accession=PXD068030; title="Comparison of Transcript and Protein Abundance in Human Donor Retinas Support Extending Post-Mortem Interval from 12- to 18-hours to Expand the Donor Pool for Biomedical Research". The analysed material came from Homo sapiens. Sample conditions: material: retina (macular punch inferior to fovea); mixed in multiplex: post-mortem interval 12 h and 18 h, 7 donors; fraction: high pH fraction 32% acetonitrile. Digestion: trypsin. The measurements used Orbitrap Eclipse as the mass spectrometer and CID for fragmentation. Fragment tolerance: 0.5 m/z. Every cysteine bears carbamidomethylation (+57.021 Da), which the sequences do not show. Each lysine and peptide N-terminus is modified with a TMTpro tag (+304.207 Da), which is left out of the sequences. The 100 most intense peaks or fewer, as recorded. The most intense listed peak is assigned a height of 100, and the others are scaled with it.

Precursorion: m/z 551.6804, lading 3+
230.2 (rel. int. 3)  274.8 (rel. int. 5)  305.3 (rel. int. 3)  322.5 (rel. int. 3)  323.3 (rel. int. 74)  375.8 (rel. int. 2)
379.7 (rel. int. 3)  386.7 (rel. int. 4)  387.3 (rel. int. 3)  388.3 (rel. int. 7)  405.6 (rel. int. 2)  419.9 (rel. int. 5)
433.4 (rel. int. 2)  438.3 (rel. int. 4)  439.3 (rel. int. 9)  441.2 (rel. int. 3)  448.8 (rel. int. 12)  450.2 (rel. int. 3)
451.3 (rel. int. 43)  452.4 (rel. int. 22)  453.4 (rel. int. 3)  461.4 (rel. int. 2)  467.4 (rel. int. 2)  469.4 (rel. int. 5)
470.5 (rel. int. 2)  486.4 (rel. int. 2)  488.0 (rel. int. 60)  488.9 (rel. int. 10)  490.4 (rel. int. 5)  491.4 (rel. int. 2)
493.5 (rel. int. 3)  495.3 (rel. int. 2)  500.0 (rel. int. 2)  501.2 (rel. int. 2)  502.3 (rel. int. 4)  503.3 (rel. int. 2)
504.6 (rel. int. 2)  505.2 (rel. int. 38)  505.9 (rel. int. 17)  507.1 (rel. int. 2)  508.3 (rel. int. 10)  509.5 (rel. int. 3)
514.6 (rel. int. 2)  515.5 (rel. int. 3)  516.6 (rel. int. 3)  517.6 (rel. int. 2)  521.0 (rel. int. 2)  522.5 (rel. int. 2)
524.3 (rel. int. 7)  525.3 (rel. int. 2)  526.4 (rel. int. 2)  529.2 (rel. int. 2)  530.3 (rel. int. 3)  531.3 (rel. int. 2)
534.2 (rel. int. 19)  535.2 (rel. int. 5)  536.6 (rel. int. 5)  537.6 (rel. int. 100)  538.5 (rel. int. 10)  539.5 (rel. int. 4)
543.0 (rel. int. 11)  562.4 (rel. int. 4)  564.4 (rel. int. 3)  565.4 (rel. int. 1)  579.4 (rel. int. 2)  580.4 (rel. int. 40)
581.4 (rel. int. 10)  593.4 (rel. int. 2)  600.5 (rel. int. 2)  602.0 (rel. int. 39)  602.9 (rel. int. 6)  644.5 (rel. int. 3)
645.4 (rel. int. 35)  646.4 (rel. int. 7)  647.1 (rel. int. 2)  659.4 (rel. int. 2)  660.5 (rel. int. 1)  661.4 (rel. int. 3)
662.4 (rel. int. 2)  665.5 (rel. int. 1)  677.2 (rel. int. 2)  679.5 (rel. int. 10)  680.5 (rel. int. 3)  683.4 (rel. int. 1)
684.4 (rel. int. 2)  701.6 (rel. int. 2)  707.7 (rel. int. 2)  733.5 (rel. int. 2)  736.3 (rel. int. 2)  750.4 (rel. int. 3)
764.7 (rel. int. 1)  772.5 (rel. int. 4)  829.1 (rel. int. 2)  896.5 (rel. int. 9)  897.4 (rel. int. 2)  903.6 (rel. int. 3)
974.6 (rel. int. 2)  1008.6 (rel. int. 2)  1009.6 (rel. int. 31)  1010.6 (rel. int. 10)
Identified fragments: [(451.3, "y_1+ +K"), (580.4, "y_2+ +E"), (679.5, "y_3+ +V"), (750.4, "y_4+ +A"), (441.2, "y_5++ +M"), (772.5, "b_5+"), (903.6, "b_6+ +M"), (488.0, "b_7++ +A"), (537.6, "b_8++ +V"), (602.0, "b_9++ +E"), (562.4, "y_2-H2O+"), (581.4, "y_2+ iso1"), (680.5, "y_3+ iso1")]
Peptide: AAVIIMAVEK - probable
PTMs: only the fixed ones
Chemical formula: C63[13C]14H135N13[15N]4O19S
Protein match: E3 ubiquitin-protein ligase UBR5 (UBR5, O95071)
Taxon: Homo sapiens